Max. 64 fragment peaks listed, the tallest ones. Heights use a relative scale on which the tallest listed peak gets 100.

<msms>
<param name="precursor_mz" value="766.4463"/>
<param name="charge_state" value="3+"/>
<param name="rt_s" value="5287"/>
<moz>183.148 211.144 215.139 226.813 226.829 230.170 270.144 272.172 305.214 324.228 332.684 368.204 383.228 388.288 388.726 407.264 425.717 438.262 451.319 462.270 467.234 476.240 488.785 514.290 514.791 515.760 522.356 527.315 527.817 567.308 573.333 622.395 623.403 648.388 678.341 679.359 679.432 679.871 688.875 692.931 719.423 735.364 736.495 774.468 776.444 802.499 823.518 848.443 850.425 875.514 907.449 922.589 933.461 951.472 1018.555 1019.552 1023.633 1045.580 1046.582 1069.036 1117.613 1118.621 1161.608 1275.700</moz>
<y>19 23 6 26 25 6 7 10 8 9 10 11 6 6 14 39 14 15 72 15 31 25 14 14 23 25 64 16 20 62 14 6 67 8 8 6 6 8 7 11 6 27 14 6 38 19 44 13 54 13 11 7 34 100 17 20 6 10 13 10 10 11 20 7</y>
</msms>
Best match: (+304.21)-FDPADTPILTVSLTAK(+304.21)
Probability correct: 0.99
Runners-up: none in contention
PTMs: a TMTpro tag on the N-terminus and a TMTpro tag on K16; Calculated mass: 2296.3175 Da; Error: -0.2 ppm; Backbone bonds with an ion: 10 of 15; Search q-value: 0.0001; From protein: Efflux transporter (nolG, Q6MIU0); Location: 131-146; Taxon: Bdellovibrio bacteriovorus; Observed mass: 2296.317 Da; Stretches of unproven order: F1-D2, P3-D5, P7-I8, S12-L13
Peaks accounted for: 951.47 = b6; 451.32 = y1; 623.40 = y3; 522.36 = y2; 567.31 = b2; 850.43 = b5; 823.52 = y5; 933.46 = b6-18; 211.14 = internal PI; 1161.61 = b8; 183.15 = internal PI-28; 324.23 = internal PIL; 305.21 = tag ion; 922.59 = y6; 215.14 = internal LT; 1023.63 = y7

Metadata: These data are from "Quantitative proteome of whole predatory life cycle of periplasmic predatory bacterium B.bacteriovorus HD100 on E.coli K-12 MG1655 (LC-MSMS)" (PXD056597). The material is from Bdellovibrio bacteriovorus HD100. Recorded for this sample: strain: HD100 and K-12 MG1655; material: cell pellet; genotype: wild type; medium: Ca/HEPES buffer. The protease used was trypsin. Spectra from Orbitrap Fusion Lumos.